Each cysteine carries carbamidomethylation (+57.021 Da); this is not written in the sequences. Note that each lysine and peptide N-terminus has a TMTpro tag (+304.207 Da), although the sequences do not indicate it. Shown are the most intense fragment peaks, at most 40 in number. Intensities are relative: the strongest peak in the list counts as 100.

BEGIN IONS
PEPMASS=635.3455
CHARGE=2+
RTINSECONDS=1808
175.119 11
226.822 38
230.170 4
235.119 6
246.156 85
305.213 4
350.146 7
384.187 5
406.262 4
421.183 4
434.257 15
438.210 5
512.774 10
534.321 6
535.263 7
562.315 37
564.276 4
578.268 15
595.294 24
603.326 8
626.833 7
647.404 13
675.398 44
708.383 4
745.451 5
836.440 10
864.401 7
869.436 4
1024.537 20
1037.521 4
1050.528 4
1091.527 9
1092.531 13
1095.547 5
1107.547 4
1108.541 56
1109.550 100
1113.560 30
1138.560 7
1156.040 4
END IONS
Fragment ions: 175.119 = y1, 235.119 = int PH, 246.156 = y2, 305.213 = whole tag, 350.146 = int PHD, 406.262 = a1, 421.183 = int PHDA, 434.257 = b1, 512.774 = b6 2+, 534.321 = a2, 562.315 = b2, 578.268 = y5-NH3, 595.294 = y5, 626.833 = parent-NH3 2+, 647.404 = a3, 675.398 = b3, 708.383 = y6, 836.440 = y7, 1024.537 = b6
First choice: EQIPHDAR
Confidence in the match: confident, 98%
Modifications: only the fixed ones | Chemical formula: C48[13C]7H89N15[15N]2O17 | Precursor error: -2.6 ppm | Matched intensity: 50% | Bond coverage: 5 of 7 | Neutral mass: 1268.676 Da | Residues whose order the peaks leave open: P4-D6

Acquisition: Digestion protease: trypsin. Data acquired on Orbitrap Fusion Lumos.